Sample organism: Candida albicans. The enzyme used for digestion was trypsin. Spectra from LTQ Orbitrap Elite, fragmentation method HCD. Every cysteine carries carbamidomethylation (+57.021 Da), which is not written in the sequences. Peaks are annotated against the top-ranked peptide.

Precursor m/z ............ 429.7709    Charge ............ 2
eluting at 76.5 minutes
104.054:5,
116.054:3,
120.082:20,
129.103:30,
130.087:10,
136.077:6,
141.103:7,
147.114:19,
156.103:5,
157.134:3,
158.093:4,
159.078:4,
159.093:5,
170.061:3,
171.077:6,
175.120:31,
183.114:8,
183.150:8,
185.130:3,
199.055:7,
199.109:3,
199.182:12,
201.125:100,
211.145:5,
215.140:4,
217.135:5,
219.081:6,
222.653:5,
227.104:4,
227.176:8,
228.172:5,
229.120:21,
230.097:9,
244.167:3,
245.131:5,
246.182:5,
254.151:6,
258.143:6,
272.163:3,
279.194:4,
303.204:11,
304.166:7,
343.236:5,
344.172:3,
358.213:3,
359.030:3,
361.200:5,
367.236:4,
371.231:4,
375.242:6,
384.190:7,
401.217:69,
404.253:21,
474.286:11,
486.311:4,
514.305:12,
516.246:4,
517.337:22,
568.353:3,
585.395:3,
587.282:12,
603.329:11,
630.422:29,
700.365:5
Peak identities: y1-H2O (129.103) | y1-NH3 (130.087) | y1 (147.114) | a2 (201.125) | y2-H2O (228.172) | b2 (229.120) | y2 (246.182) | int(LTG-H2O) (254.151) | int(LTG) (272.163) | y3 (303.204) | int(LTGV) (371.231) | y4 (404.253) | y5 (517.337) | y6 (630.422)
Assignment: DLLLTGVK (0.99)
Modified residues: none
Elemental formula: C39H71N9O12
Calculated mass: 857.5222 Da
Error: +5.8 ppm
Measured neutral mass: 857.527 Da